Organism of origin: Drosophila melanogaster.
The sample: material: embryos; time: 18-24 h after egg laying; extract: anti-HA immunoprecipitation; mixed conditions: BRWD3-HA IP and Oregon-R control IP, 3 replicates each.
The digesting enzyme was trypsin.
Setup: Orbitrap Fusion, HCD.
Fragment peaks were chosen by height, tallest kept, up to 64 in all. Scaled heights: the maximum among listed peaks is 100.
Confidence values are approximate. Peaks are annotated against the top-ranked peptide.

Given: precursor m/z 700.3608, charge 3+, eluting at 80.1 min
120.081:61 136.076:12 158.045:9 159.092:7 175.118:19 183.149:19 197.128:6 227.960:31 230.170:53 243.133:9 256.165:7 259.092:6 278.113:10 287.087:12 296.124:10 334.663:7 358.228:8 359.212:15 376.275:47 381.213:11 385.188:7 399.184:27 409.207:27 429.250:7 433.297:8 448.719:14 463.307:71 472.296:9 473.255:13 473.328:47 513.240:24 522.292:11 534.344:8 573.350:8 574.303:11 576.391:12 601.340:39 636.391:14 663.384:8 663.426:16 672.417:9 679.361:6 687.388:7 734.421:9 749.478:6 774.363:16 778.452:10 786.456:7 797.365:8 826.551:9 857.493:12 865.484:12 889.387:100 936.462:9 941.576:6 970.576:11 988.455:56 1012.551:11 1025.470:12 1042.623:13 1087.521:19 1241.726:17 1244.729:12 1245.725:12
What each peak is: F immonium 120.081 | W immonium 159.092 | cleaved tag 230.170 | b1 359.212 | y1 376.275 | y5-NH3++ 381.213 | y2 463.307 | b2 473.255 | y3 576.391 | y4 663.426 | b4 774.363 | y5 778.452 | y6 865.484 | b5 889.387 | b6 988.455 | y7 1012.551 | b7 1087.521
Peptide candidates:
  [TMT6plex]-ENWDDVVFSDSISK[TMT6plex], probability 0.99
Theoretical neutral mass: 2098.0624 Da | Precursor mass error: -0.9 ppm | Matched intensity: 47% | Bonds covered: 12 of 13 | Precursor neutral mass: 2098.061 Da | Residues the ladder does not order: W3-D4